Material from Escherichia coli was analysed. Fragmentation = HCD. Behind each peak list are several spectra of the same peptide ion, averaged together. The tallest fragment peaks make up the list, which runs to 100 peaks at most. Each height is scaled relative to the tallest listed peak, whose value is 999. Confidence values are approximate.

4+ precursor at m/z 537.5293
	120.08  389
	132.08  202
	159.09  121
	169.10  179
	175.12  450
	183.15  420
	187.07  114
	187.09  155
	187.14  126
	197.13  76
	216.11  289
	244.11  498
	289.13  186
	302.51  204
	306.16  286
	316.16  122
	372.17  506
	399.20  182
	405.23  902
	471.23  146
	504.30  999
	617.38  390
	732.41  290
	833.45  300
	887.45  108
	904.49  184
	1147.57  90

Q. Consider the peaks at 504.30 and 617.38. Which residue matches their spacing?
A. Here the gap is 113.08, a match for leucine or isoleucine (L/I) with its residue mass of 113.08.

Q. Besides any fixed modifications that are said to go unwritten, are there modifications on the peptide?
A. No modification to report.

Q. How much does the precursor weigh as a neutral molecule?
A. It is 2146.088 Da, since (m/z − 1.00728) × 4 gives that value.

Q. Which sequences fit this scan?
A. GWQVPAFTLGGEATDIVVMR
Conf.: confident, 99%

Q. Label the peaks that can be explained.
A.
- 504.30: y4
- 405.23: y3
- 372.17: b3
- 244.11: b2
- 175.12: y1
- 617.38: y5
- 120.08: Imm-F
- 833.45: y7
- 732.41: y6
- 216.11: a2
- 306.16: y2
- 289.13: y2-NH3
- 904.49: y8
- 169.10: int. PA
- 471.23: b4
- 316.16: int. PAF
- 159.09: Imm-W
- 187.07: int. GE
- 887.45: b8
- 1147.57: y11
- 197.13: int. VP

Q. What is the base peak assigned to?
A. m/z 504.30 is identified as y4, representing the last 4 residues (VVMR), charge 1+.

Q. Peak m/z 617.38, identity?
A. It is y5 at m/z 617.38: the last 5 residues (IVVMR), charge 1+.